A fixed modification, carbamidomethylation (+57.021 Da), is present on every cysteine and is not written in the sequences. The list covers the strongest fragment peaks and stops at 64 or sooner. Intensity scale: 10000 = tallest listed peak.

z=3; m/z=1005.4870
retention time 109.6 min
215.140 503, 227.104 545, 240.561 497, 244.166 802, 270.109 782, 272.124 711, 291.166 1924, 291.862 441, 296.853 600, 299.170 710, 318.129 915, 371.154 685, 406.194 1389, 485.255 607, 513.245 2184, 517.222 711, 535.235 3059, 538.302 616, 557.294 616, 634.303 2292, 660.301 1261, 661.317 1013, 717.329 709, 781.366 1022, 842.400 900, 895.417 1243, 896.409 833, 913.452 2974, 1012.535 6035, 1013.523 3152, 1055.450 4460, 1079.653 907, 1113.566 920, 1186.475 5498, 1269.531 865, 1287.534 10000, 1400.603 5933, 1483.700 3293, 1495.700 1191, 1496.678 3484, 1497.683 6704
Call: MPNGIFGPVVTTDATILTMCNFVEDSGK (0.99)
Mods: only the fixed ones | Theoretical neutral mass: 3013.4235 Da | Share of listed intensity explained: 74% | Backbone bonds with an ion: 15 of 27 | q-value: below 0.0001 | From protein: Cellular morphogenesis protein (SMACR_00426, A0A8S8ZSJ4) | Taxon: Sordaria macrospora | Observed mass: 3013.439 Da | Order not shown by the fragments: M1-I5, F6-G7, P8-V9, T12-I16, S26-K28
Fragment matches: y11 (1287.53), b10 (1012.54), y12 (1400.60), y10 (1186.48), y9 (1055.45), y13-NH3 (1496.68), b15-H2O (1483.70), y5 (535.24), b9 (913.45), y6 (634.30), b5 (513.25), y3 (291.17), y4 (406.19), y8 (895.42), y13-H2O (1495.70), y7 (781.37), b11 (1113.57), int. TTD (318.13), y11-H2O (1269.53), y5-H2O (517.22), b7 (717.33), a5 (485.26), int. TI (215.14)

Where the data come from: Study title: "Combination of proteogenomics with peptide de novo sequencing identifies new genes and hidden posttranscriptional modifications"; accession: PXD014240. The sample under study is from Sordaria macrospora. Sample details: strain: R19027 (wild type); genotype: wild type; genome: PRJNA391581; material: mycelium; time: 7 days; medium: BMM liquid medium; method: trypsin digestion, pH 8. Cleaved with trypsin.